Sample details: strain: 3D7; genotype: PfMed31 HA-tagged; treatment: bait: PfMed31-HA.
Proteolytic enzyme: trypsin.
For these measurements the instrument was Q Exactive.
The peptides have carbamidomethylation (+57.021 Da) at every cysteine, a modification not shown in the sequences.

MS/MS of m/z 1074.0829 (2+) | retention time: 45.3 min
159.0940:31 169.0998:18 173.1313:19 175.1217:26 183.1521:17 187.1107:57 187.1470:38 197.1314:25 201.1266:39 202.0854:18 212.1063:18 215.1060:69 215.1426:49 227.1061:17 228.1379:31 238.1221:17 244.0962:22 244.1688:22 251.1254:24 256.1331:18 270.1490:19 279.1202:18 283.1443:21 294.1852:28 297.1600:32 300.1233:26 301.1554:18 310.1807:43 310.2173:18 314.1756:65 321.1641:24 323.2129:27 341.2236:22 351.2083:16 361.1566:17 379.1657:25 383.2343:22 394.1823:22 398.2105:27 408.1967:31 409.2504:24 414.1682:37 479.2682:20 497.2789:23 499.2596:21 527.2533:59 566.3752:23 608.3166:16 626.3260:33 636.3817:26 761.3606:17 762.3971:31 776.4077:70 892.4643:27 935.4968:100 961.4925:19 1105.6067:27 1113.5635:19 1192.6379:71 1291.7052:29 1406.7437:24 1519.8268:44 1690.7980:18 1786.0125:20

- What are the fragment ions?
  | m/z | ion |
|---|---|
| 935.50 | y8 |
| 1192.64 | y11 |
| 527.25 | internal PSDNI |
| 215.14 | b2 |
| 1519.83 | y14 |
| 310.18 | y2 |
| 187.15 | a2 |
| 414.17 | internal PSDN |
| 626.33 | internal PSDNIV |
| 1291.71 | y12 |
| 1105.61 | y10 |
| 636.38 | y5 |
| 300.12 | internal PSD |
| 197.13 | b2-H2O |
| 1406.74 | y13 |
| 409.25 | y3 |
| 283.14 | internal NSV-H2O |
| 301.16 | internal NSV |
| 310.22 | b3-H2O |

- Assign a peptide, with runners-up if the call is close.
  ITLNSVLDVSGLPSDNIVYK
Assignment confidence: 99%

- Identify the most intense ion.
  m/z 935.4968: y8, the last 8 residues (PSDNIVYK), charge 1+.

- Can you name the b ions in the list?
  b2.

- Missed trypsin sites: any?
  Zero missed sites.